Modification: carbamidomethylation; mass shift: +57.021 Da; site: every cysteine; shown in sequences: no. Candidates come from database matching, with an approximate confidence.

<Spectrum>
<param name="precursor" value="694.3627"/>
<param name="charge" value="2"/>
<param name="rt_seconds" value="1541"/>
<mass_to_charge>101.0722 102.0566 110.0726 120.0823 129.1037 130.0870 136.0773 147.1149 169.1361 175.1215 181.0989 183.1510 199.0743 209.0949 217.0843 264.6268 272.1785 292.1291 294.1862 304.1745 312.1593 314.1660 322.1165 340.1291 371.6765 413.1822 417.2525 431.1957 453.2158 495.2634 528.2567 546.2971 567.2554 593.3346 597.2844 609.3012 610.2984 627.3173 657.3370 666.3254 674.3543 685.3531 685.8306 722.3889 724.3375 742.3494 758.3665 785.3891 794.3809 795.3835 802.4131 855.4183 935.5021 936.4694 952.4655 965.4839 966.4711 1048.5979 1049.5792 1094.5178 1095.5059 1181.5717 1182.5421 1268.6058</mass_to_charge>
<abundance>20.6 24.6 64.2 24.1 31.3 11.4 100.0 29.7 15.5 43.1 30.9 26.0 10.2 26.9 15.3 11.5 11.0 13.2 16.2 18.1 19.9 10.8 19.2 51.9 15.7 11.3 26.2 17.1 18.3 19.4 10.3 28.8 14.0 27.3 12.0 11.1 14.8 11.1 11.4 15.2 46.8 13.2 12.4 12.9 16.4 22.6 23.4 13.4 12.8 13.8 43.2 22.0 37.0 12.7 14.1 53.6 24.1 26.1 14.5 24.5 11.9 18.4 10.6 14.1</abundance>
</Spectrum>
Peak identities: 147.1149 (y1); 294.1862 (y2); 495.2634 (y4); 722.3889 (y6); 935.5021 (y8); 1048.5979 (y9); 593.3346 (y10++); 340.1291 (b3); 453.2158 (b4); 567.2554 (b5); 666.3254 (b6); 794.3809 (b7); 1094.5178 (b10); 129.1037 (y1-H2O); 130.0870 (y1-NH3); 322.1165 (b3-H2O); 685.3531 (precursor-H2O++); 685.8306 (precursor-NH3++); 101.0722 (Q immonium); 110.0726 (H immonium); 120.0823 (F immonium)
Match: DSHLNVQVSNFK (0.99)
PTMs: none | Formula: C60H94N18O20 | Calculated mass: 1386.6892 Da | Precursor mass error: +15.6 ppm | Explained intensity: 35% | Bonds covered: 9 of 11 | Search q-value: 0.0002 | Peptide ends: one end was not made by the enzyme

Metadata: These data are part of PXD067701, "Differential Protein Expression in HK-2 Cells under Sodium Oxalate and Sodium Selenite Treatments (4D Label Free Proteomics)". Sample: Homo sapiens. Conditions of this sample: strain: HK-2; material: cells; treatment: sodium oxalate. Digestion enzyme: trypsin. Setup: Q Exactive, HCD.